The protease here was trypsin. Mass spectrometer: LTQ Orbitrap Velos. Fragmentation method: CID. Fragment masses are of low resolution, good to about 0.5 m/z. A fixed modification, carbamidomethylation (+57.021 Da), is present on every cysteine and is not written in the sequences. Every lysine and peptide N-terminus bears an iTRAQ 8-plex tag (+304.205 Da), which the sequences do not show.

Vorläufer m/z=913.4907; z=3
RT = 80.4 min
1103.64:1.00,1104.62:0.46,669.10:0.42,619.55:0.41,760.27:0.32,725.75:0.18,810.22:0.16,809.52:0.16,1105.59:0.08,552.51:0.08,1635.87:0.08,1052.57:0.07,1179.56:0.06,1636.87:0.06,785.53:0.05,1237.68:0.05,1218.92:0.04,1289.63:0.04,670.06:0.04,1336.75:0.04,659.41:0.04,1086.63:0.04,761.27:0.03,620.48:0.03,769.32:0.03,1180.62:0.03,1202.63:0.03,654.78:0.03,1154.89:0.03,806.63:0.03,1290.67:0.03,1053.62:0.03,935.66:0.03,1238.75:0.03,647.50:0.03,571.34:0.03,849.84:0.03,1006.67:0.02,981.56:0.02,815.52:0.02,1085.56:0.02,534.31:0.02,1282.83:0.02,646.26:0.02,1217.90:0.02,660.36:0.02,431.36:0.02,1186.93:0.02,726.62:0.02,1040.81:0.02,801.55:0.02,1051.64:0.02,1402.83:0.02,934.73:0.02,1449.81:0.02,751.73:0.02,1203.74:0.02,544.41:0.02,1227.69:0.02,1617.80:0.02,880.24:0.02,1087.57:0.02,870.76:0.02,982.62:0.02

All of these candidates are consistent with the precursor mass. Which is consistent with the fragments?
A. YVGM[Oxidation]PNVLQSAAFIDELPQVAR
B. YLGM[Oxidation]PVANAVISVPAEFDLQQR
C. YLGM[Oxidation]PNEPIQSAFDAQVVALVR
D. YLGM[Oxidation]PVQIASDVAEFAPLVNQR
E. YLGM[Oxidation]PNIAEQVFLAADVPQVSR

The answer is B. Matches (b and y ions) = 4 for A, 19 for B, 1 for C, 4 for D and 4 for E.

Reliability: 99%
Annotation: y3 431.36; y5 659.41; y9 1103.64; y9^2+ 552.51; y10 1202.63; y11 1289.63; y12 1402.83; b4 785.53; b6 981.56; b7 1052.57; b9 1237.68; b9^2+ 619.55; b10 1336.75; b10^2+ 669.10; b11 1449.81; b11^2+ 725.75; b13 1635.87; b21^2+ 1282.83; y9-H2O 1085.56; y9-NH3 1086.63; b12-H2O^2+ 760.27; b13-H2O^2+ 809.52; y5 13C 660.36; b6 13C 982.62; b7 13C 1053.62; y9-NH3 13C 1087.57; y9 13C 1104.62; y10 13C 1203.74; b9 13C 1238.75; y11 13C 1290.67; b13 13C 1636.87